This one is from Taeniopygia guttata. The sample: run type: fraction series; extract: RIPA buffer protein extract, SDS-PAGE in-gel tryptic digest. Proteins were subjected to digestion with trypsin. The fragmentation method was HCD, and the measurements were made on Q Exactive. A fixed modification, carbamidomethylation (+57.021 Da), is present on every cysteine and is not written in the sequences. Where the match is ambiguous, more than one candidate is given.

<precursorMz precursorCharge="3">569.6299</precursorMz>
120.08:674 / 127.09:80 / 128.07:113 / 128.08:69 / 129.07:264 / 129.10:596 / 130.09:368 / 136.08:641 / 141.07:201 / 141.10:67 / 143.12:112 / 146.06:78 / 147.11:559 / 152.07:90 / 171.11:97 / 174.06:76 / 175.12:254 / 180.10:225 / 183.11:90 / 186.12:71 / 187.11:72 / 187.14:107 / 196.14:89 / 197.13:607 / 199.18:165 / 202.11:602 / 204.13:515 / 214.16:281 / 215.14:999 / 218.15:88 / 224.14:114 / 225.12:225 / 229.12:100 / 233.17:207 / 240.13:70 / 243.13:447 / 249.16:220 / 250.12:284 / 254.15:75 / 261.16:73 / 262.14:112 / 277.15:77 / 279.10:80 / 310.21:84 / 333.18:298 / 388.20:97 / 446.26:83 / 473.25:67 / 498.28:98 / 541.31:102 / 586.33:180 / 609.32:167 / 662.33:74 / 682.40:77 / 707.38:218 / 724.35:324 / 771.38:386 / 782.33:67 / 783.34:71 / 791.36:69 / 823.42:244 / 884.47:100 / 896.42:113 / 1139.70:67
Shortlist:
  LM(+15.99)RPQEIVDYIADK [99%]
Modified residues: oxidation on M2
Chemical formula: C75H123N19O24S
Theoretical neutral mass: 1705.8709 Da
Bond coverage: 7 of 13
From protein: Acyl carrier protein (NDUFAB1, B5G0K6)
Protein's organism: Taeniopygia guttata
Observed mass: 1705.868 Da
Fragment ions:
129.10  y1-H2O
130.09  y1-NH3
136.08  immonium Y
147.11  y1
197.13  b2-CH4SO
262.14  y2
333.18  y3
446.26  y4
707.38  b6-CH4SO
724.35  y6
771.38  b6
823.42  y7
884.47  b7